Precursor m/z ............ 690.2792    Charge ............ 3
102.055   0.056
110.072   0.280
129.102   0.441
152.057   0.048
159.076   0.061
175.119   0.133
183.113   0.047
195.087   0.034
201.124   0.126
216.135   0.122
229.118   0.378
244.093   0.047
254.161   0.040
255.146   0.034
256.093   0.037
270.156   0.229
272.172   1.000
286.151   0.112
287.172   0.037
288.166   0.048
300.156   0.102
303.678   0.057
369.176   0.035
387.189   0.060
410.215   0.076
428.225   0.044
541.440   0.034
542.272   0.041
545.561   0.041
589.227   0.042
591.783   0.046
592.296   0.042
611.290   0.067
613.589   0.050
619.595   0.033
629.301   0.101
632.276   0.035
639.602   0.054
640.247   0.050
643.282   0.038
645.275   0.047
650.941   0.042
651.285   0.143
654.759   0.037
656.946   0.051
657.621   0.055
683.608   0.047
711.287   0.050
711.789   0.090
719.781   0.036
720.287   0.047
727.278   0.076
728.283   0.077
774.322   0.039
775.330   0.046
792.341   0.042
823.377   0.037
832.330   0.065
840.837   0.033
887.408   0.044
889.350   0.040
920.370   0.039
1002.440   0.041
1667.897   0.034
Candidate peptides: no confident match
Measured neutral mass: 2067.816 Da

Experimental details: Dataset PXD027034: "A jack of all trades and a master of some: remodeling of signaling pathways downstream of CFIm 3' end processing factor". The origin of the sample is Homo sapiens. Sample details: material: cultured cells (cell line). Note that the instrument was Q Exactive HF.